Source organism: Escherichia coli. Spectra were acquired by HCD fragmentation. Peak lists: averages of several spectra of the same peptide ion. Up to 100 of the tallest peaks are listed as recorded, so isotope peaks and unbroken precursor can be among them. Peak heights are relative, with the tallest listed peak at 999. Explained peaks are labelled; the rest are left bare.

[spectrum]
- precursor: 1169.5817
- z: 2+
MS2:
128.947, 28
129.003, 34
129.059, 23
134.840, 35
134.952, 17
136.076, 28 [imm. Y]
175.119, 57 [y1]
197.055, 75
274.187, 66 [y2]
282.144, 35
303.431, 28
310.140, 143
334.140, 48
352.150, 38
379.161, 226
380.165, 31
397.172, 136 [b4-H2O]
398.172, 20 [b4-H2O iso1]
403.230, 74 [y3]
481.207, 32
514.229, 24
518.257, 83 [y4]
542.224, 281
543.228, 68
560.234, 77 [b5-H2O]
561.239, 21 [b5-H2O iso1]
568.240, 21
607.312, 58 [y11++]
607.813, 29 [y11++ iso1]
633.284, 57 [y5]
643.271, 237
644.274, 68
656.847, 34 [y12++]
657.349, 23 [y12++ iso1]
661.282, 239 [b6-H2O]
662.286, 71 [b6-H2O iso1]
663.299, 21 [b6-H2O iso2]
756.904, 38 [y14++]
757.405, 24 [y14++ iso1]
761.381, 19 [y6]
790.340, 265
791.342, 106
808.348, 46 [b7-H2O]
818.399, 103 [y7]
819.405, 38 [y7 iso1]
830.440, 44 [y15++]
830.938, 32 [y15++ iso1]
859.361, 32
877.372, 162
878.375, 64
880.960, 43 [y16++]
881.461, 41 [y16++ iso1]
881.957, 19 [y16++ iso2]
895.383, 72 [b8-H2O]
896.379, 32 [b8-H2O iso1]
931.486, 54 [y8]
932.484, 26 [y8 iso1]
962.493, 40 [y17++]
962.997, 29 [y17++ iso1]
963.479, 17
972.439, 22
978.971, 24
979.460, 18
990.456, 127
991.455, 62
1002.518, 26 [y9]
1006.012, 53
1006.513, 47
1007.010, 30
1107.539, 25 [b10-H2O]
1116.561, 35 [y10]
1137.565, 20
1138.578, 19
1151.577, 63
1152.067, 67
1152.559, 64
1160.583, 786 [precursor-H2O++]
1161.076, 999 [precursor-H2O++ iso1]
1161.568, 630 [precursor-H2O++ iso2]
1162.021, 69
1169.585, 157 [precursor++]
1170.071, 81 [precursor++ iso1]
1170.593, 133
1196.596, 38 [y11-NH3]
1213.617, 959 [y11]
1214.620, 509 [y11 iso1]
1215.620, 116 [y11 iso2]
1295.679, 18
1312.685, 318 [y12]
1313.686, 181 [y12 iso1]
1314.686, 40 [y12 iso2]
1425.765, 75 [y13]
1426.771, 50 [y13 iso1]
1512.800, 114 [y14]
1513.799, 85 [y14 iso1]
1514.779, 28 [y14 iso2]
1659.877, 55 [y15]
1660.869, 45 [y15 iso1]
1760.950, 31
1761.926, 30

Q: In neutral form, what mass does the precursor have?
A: 2337.149 Da; that is (m/z − 1.00728) times 2.

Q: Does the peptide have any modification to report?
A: Yes, it has acetylation on S4.

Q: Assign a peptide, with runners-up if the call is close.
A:
1. DGIS[Acetyl]YTFSIVPNALGKDDEVR: 99%

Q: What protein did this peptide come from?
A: Formate acetyltransferase 1 (pflB, P09373), residues 662 to 682.

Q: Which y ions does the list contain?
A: y1, y2, y3, y4, y5, y6, y7, y8, y9, y10, y11, y12, y13, y14, y15, y16 and y17.